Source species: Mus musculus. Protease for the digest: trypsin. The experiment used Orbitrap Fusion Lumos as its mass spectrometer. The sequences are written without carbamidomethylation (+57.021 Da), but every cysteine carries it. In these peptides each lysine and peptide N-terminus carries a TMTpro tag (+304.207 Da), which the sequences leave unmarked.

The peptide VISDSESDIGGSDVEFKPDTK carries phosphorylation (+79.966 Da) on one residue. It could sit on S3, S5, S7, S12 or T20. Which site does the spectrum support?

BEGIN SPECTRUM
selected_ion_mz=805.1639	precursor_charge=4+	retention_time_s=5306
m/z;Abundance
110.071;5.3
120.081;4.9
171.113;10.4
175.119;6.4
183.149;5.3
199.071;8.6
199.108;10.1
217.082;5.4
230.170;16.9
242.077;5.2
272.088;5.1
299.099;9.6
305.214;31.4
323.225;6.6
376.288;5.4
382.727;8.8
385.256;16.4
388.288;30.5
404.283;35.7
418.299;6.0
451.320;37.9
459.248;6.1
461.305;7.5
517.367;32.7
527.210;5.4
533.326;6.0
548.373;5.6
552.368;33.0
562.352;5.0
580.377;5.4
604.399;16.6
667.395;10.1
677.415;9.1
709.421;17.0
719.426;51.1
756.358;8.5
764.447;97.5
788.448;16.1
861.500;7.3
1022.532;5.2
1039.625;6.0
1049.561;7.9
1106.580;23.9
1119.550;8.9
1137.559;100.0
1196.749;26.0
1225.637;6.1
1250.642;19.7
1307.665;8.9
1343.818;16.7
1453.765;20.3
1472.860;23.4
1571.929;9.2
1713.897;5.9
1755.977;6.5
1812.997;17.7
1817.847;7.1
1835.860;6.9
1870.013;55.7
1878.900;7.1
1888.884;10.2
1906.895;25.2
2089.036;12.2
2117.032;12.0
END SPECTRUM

Modification site S12, peptide VISDSESDIGGS[Phospho]DVEFKPDTK. The ions b8 at 1137.559, b9 at 1250.642 and b10 at 1307.665 fit S12 and not S7. The ion evidence from b8 at 1137.559, b9 at 1250.642 and b10 at 1307.665 matches a modified S12 and not a modification on S5. What is seen for y2 at 552.368, y4 at 764.447 and y5 at 1196.749 fits S12 and does not fit T20.

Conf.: firm
Fragment matches: Imm-F 120.081 | int. IG 171.113 | int. SE-H2O 199.071 | int. SE 217.082 | intact tag 305.214 | a1 376.288 | y4 2+ 382.727 | b1 404.283 | y1 451.320 | b2 517.367 | y2 552.368 | int. FK 580.377 | b3 604.399 | y3 667.395 | int. EFK 709.421 | b4 719.426 | y4 764.447 | b5-H2O 788.448 | b7 1022.532 | y14-H3PO4 2+ 1049.561 | b8-H2O 1119.550 | b8 1137.559 | y5 1196.749 | b9 1250.642 | b10 1307.665 | y6 1343.818 | y7 1472.860 | y8 1571.929 | y10-H3PO4 1755.977 | y11-H3PO4 1812.997 | y12-H3PO4 1870.013